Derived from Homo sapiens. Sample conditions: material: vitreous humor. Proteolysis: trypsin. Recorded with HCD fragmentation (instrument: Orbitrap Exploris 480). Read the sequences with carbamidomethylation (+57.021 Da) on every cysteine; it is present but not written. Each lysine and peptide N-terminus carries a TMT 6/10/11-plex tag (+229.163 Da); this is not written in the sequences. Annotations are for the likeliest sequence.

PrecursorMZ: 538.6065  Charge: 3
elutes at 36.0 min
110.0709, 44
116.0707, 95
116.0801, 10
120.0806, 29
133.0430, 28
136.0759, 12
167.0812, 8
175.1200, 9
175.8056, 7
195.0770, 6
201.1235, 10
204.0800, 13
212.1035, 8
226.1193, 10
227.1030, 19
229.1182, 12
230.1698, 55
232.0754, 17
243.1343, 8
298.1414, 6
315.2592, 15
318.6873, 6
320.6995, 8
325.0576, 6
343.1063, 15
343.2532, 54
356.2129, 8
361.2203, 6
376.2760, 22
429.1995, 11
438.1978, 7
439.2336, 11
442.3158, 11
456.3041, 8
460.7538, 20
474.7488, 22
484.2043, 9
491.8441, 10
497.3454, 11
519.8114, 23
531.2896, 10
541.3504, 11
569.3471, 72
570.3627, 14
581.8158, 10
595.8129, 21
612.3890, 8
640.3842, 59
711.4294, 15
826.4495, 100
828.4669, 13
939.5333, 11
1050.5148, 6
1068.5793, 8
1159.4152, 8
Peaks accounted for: [(116.0707, "y1 +P"), (343.2532, "b1 +L"), (569.3471, "b3 +PE"), (640.3842, "b4 +A"), (711.4294, "b5 +A"), (826.4495, "b6 +D"), (939.5333, "b7 +L"), (1068.5793, "b8 +E"), (226.1193, "y2-H2O"), (227.1030, "y2-NH3"), (298.1414, "y3-NH3"), (315.2592, "a1"), (541.3504, "a3"), (612.3890, "a4"), (201.1235, "internal DL-CO"), (204.0800, "internal AC-CO"), (229.1182, "internal DL"), (232.0754, "internal AC"), (243.1343, "internal LE"), (429.1995, "internal ADLE"), (484.2043, "internal PEAAD"), (133.0430, "imm(C(cam))"), (230.1698, "intact tag")]
Peptide call: LPEAADLEACAQP
Posterior probability: 99%
Other contenders: none in contention
Matched intensity: 61%; Backbone bonds with an ion: 8 of 12; Source protein: Membrane frizzled-related protein (MFRP, Q9BY79); Position in protein: 567-579; Species: Homo sapiens; Order taken from the database: P2-E3, A9-Q12